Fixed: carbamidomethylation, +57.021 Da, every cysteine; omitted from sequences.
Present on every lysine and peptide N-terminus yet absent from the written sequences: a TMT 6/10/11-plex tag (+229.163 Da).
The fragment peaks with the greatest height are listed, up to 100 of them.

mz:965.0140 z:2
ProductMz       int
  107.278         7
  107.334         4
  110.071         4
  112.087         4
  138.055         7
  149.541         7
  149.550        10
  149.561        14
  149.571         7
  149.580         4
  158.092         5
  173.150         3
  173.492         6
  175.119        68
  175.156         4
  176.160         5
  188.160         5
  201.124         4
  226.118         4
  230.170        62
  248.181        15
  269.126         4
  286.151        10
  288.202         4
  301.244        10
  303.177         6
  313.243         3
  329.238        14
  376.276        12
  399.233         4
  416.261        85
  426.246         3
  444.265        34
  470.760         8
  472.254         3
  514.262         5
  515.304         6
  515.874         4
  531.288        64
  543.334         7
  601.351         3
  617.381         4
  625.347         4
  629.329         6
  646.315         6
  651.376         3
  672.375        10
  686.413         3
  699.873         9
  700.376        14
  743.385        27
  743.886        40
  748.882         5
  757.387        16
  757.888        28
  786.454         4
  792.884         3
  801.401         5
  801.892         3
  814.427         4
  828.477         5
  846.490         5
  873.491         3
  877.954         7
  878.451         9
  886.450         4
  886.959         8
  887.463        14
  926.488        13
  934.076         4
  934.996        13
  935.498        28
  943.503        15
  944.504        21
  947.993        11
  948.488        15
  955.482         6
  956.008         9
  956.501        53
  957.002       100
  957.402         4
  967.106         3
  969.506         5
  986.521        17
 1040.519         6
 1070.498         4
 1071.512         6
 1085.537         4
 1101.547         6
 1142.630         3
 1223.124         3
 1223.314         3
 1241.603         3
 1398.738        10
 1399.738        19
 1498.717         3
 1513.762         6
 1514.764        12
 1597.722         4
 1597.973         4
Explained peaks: parent-17^2 isotope = 957.00, y3 = 416.26, y1 = 175.12, y4 = 531.29, intact tag = 230.17, parent-17^2 = 956.50, y12^2 isotope = 743.89, b2 = 444.27, b11^2 isotope = 757.89, y12^2 = 743.39, y8 = 986.52, b11^2 = 757.39, b6 = 943.50, b10^2 isotope = 700.38, b1 = 329.24, y2-17 = 286.15, b10 = 1398.74, a1 = 301.24, b4 = 672.38, b13^2 isotope = 878.45, b10^2 = 699.87, parent-18^2 = 956.01, b3 = 543.33, b13^2 = 877.95, b11 = 1513.76, b7-17 = 1040.52, y10^2 = 629.33, y5 = 646.32, y9 = 1101.55, y2 = 303.18, y1-17 = 158.09, y4-17 = 514.26, y8-17 = 969.51, b5 = 828.48, y3-17 = 399.23, Imm-R-17 = 112.09
Candidate: VDVERDNLLDDLQR, probability 99%
Chemical formula: C78[13C]4H138N23[15N]O29
Calculated monoisotopic mass: 1928.0166 Da
Precursor mass error: -1.6 ppm
Bond coverage: 11 of 13
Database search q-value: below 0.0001
Order taken from the database: N7-L9

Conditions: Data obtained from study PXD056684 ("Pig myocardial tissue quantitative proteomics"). This one is from Sus scrofa domesticus. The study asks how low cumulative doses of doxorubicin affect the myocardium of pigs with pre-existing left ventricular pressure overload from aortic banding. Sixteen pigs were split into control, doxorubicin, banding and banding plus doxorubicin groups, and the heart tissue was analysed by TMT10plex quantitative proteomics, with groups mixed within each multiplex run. The sample: strain: Large White; material: myocardial tissue. The protease used was trypsin. The instrument in this experiment was Orbitrap Fusion; ions were fragmented by HCD.